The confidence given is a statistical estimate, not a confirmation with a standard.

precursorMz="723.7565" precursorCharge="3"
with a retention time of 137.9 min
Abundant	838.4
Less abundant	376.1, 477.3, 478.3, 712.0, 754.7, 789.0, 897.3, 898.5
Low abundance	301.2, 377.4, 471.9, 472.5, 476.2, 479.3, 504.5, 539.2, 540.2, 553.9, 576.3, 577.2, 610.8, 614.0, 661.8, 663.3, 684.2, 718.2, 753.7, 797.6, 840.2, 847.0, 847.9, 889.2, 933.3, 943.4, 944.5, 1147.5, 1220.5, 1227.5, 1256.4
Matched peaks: {"y1": 376.1, "y2": 477.3, "y2 13C": 478.3, "b3": 539.2, "b3 13C": 540.2, "b8 2+": 553.9, "y3": 576.3, "b9 2+": 610.8, "y4": 663.3, "b12 2+": 753.7, "b13 2+": 797.6, "b14-H2O 2+": 838.4, "b14 2+": 847.0, "b15 2+": 897.3}
Candidates: {"(tmt)-LPVPQNEVITDASVTK(tmt)": "probable"}
Elemental formula: C91[13C]8H167N21[15N]2O30
Calculated mass: 2168.2458 Da
Explained intensity: 64%
Backbone bonds with an ion: 7 of 15
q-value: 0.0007
From protein: Echinoderm microtubule-associated protein-like 4 (Eml4, Q3UMY5)
Residues: 879-894
Measured neutral mass: 2168.248 Da
Order taken from the database: L1-V3, P4-V8, T10-A12

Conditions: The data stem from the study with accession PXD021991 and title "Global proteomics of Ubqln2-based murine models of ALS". Organisms in this study: Homo sapiens and Mus musculus. Sample conditions: material: hippocampus; tmt channels: Ubqln2 knockout and wild type littermates mixed; method: TMT10-plex SPS-MS3, Orbitrap Fusion; fraction: 8. The digestion used trypsin. Fragmentation type: CID. Fragments were measured at unit resolution, so match them within 0.5 m/z.